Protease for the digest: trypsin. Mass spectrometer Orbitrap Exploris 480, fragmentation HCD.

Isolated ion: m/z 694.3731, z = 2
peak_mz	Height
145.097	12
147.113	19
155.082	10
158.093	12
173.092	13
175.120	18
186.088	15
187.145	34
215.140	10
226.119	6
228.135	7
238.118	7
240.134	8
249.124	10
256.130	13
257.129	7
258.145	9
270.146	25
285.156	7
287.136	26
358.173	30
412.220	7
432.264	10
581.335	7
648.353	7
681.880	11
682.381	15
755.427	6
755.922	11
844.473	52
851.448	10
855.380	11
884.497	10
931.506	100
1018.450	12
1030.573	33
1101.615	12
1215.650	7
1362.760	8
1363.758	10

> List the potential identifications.
  TANAVSPVC(+57.02)VLTR | 99%

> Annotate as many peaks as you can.
145.097 a2, 155.082 b2-H2O, 158.093 y1-NH3, 173.092 b2, 175.120 y1, 186.088 int(AN), 187.145 int(LT-CO), 215.140 int(LT), 240.134 int(AVS-H2O), 258.145 int(AVS), 285.156 int(NAV), 287.136 b3, 358.173 b4, 648.353 y5, 844.473 y7, 931.506 y8, 1030.573 y9, 1101.615 y10, 1215.650 y11

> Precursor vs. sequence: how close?
The error is +2.0 ppm, given a calculated m/z of 694.3717.

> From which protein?
Cytosolic fatty-acid binding proteins domain-containing protein (A0A8R2AIM7), residues 57 to 69.